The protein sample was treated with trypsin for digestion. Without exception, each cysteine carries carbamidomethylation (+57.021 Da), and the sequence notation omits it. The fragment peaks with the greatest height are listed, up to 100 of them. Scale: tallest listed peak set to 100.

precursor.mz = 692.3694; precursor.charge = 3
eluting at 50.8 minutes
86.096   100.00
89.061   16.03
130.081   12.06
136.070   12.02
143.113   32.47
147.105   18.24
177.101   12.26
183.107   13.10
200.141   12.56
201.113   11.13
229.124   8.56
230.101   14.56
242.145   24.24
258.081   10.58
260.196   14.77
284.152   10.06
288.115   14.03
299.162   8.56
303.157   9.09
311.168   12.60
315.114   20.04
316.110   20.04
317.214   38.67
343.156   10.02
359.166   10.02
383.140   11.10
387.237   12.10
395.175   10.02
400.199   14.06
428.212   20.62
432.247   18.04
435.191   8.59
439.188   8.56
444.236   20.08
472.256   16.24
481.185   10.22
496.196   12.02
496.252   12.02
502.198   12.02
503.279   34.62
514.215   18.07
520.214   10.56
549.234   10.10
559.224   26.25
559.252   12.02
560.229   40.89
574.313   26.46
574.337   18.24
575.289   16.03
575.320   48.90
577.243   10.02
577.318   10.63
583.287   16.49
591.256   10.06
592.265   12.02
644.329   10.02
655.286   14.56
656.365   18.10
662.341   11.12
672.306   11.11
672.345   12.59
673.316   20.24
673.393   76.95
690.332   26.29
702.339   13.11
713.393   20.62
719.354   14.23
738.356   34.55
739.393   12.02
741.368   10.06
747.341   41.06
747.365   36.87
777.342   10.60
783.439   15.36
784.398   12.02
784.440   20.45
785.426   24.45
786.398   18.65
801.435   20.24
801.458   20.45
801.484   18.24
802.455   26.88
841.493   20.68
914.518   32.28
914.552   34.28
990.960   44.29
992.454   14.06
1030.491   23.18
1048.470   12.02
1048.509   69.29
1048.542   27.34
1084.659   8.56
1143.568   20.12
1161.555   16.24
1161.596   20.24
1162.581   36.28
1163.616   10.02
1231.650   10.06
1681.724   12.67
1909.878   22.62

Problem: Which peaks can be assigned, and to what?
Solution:
86.096 immonium L/I
260.196 y2
317.214 y3
432.247 y4
503.279 y5
574.313 y6
577.243 int PCYVG
591.256 b5
656.365 y7-NH3
672.306 b6-H2O
673.393 y7
690.332 b6
719.354 a7
747.341 b7
783.439 y8-H2O
801.435 y8
914.518 y9
1030.491 b10-H2O
1048.509 b10
1143.568 b11-H2O
1161.596 b11

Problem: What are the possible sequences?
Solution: LGPCYVGPFGLLQVAADGIK (confidence 99%)

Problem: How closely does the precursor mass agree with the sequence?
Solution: The mass error is -2.8 ppm, as the calculated m/z is 692.3713.